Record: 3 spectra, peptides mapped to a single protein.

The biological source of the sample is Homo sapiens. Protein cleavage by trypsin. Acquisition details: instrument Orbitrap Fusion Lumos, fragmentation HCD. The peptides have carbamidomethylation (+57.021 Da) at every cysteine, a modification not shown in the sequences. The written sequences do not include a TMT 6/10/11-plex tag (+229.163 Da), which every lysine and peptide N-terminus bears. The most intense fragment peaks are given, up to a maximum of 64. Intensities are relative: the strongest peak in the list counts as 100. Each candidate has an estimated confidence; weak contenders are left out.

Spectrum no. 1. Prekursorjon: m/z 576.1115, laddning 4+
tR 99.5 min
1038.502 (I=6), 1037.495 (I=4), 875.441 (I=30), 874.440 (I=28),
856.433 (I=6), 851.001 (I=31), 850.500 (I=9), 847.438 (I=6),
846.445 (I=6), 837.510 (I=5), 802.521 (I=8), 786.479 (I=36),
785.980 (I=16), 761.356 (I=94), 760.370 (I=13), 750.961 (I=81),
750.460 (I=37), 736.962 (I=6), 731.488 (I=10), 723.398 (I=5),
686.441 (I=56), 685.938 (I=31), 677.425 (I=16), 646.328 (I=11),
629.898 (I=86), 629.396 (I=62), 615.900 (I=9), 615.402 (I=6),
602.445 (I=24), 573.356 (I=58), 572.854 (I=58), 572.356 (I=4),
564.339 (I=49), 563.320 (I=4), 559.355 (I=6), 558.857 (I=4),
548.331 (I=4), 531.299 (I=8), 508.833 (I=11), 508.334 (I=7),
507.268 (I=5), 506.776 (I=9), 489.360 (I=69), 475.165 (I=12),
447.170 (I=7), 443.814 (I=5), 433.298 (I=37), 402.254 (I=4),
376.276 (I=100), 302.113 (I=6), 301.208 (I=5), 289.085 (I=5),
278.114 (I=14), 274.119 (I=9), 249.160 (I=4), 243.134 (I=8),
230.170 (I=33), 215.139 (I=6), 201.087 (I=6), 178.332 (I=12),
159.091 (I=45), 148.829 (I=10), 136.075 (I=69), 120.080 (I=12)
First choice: IKSVEELLEAELLK
Probability correct: 99%
Ions assigned: 230.170 intact tag | 376.276 y1 | 443.814 b4(2+) | 489.360 y2 | 508.334 b5(2+) | 564.339 b6-NH3(2+) | 572.854 b6(2+) | 573.356 b6(2+) iso1 | 602.445 y3 | 629.396 b7(2+) | 629.898 b7(2+) iso1 | 677.425 b8-NH3(2+) | 685.938 b8(2+) | 731.488 y4 | 750.460 b9(2+) | 785.980 b10(2+) | 802.521 y5 | 850.500 b11(2+)

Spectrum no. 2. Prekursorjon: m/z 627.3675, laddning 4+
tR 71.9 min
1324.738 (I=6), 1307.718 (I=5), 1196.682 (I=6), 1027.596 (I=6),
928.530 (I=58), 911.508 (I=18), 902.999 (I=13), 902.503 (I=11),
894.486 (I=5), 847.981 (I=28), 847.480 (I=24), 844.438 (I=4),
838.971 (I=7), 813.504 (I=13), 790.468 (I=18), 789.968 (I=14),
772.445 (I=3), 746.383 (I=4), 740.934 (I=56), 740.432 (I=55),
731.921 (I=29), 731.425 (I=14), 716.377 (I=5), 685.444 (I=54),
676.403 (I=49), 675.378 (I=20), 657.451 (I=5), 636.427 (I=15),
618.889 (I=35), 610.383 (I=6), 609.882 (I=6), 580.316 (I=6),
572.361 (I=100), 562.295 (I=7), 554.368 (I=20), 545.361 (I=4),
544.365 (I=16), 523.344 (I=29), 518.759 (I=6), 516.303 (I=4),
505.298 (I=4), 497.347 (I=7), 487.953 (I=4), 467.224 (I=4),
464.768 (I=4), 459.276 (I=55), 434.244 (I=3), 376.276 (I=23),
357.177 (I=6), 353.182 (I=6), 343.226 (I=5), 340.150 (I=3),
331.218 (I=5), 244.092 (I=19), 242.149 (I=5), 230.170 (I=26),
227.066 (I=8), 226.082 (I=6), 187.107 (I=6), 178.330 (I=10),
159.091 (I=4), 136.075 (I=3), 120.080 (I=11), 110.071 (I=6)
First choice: TQLLQDVQDENKLFK
Probability correct: 99%
Ions assigned: 120.080 imm F | 230.170 intact tag | 242.149 QL internal | 244.092 QD internal | 331.218 b1 | 357.177 LQD internal | 376.276 y1 | 459.276 b2 | 497.347 y4(2+) | 523.344 y2 | 544.365 a3 | 554.368 y5(2+) | 572.361 b3 | 609.882 y6-H2O(2+) | 610.383 y6-H2O(2+) iso1 | 618.889 y6(2+) | 636.427 y3 | 657.451 a4 | 676.403 y7(2+) | 685.444 b4 | 716.377 DENK internal | 731.425 y8-H2O(2+) | 731.921 y8-NH3(2+) | 740.432 y8(2+) | 740.934 y8(2+) iso1 | 789.968 y9(2+) | 790.468 y9(2+) iso1 | 813.504 b5 | 838.971 y10-NH3(2+) | 847.480 y10(2+) | 847.981 y10(2+) iso1 | 902.503 y11-H2O(2+) | 902.999 y11-NH3(2+) | 911.508 y11(2+) | 928.530 b6 | 1027.596 b7

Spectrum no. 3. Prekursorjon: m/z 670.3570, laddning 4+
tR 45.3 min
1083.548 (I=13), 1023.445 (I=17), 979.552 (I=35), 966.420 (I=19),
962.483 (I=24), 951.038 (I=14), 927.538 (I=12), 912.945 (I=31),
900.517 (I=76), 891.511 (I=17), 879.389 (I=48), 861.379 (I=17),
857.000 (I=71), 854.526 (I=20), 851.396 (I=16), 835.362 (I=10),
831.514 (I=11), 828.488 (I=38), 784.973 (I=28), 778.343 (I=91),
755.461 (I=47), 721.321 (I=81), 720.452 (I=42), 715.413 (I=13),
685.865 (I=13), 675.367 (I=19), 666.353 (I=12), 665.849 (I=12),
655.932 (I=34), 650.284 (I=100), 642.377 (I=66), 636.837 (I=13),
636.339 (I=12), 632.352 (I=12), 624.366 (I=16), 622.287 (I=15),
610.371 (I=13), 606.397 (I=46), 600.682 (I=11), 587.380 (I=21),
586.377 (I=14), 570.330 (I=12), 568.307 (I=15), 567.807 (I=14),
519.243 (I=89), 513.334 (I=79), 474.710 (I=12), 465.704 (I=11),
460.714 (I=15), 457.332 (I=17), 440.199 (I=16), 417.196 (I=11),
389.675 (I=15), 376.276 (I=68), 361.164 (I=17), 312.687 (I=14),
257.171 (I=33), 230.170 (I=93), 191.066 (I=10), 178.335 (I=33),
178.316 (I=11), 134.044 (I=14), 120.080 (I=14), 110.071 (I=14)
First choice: ECMAGTSGSEEVKVLEHK
Probability correct: 99%
Ions assigned: 110.071 imm H | 230.170 intact tag | 257.171 y2(2+) | 312.687 y3-H2O(2+) | 376.276 y1 | 457.332 VK internal | 513.334 y2 | 519.243 b2 | 586.377 EVK internal | 600.682 y12(3+) | 606.397 y6(2+) | 622.287 a3 | 624.366 y3-H2O | 642.377 y3 | 650.284 b3 | 655.932 y7(2+) | 665.849 p-H2O(4+) | 720.452 y8(2+) | 721.321 b4 | 755.461 y4 | 778.343 b5 | 784.973 y9(2+) | 828.488 y10(2+) | 851.396 a6 | 854.526 y5 | 857.000 y11(2+) | 861.379 b6-H2O | 879.389 b6 | 891.511 y12-H2O(2+) | 900.517 y12(2+) | 912.945 b13(2+) | 951.038 y13(2+) | 962.483 b14(2+) | 966.420 b7 | 979.552 y14(2+) | 1023.445 b8 | 1083.548 b16(2+)

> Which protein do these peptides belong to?
Kinectin (KTN1, Q86UP2).

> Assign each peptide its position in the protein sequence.
IKSVEELLEAELLK (810-823), TQLLQDVQDENKLFK (960-974), ECMAGTSGSEEVKVLEHK (1104-1121).

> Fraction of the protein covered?
47/1357 residues (3%).